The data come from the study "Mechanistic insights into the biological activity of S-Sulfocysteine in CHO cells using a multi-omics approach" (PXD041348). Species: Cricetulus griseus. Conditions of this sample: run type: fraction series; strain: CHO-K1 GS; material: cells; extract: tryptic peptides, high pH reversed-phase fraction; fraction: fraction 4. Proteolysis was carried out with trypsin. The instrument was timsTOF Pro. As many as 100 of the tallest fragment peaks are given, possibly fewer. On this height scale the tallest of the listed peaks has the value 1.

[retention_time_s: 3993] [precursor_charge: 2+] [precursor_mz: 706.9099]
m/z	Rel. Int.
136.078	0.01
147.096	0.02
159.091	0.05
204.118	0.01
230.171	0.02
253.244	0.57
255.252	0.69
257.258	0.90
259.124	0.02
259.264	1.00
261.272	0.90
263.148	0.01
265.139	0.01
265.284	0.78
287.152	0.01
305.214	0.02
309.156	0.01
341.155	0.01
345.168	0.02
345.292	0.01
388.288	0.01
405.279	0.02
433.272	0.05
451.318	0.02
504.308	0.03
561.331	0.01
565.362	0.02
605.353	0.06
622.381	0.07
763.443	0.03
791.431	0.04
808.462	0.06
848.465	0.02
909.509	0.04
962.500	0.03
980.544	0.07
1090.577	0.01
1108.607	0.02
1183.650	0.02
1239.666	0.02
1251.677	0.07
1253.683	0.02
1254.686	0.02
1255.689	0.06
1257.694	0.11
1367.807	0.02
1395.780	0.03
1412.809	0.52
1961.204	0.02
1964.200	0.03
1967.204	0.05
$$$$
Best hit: (+304.21)-QATWGNK(+304.21)
Match confidence: good, 90%
Mass error: -1.2 ppm | Bond coverage: 6 of 6 | Neutral mass: 1411.805 Da | Order taken from the database: none
Identified fragments: 159.091 (imm W) | 305.214 (cleaved tag) | 405.279 (a1) | 433.272 (b1) | 451.318 (y1) | 504.308 (b2) | 565.362 (y2) | 605.353 (b3) | 622.381 (y3) | 763.443 (a4) | 791.431 (b4) | 808.462 (y4) | 848.465 (b5) | 909.509 (y5) | 962.500 (b6) | 980.544 (y6) | 1412.809 (prec)